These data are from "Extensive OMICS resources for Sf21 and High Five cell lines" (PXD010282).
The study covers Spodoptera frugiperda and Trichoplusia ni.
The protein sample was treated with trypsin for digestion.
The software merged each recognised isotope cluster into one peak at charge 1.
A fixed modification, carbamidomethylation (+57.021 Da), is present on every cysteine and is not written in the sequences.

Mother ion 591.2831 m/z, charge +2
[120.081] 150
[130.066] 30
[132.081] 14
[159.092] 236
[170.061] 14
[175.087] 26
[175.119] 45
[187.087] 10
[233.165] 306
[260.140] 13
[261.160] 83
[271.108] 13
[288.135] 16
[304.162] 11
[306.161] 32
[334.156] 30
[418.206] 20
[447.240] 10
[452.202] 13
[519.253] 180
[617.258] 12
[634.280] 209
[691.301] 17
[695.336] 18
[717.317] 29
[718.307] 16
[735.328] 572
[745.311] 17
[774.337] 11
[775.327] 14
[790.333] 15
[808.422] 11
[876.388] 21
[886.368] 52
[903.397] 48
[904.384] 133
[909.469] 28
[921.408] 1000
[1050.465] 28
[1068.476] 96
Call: LFWTDTNER
Certainty: 0.99
PTMs: none
Molecular formula: C53H76N14O17
Monoisotopic mass: 1180.5513 Da
Precursor error: +0.3 ppm
Intensity explained: 91%
Bond coverage: 8 of 8
Observed mass: 1180.552 Da
Residues whose order the peaks leave open: none
Fragment annotation:
mz,ion
120.081,imm. F
159.092,imm. W
175.119,y1
233.165,a2
260.140,int. WT-CO
261.160,b2
288.135,int. WT
304.162,y2
306.161,int. FW-CO
334.156,int. FW
418.206,y3
447.240,b3
452.202,y7-H2O 2+
519.253,y4
617.258,y5-NH3
634.280,y5
717.317,y6-H2O
718.307,y6-NH3
735.328,y6
903.397,y7-H2O
904.384,y7-NH3
921.408,y7
1050.465,y8-H2O
1068.476,y8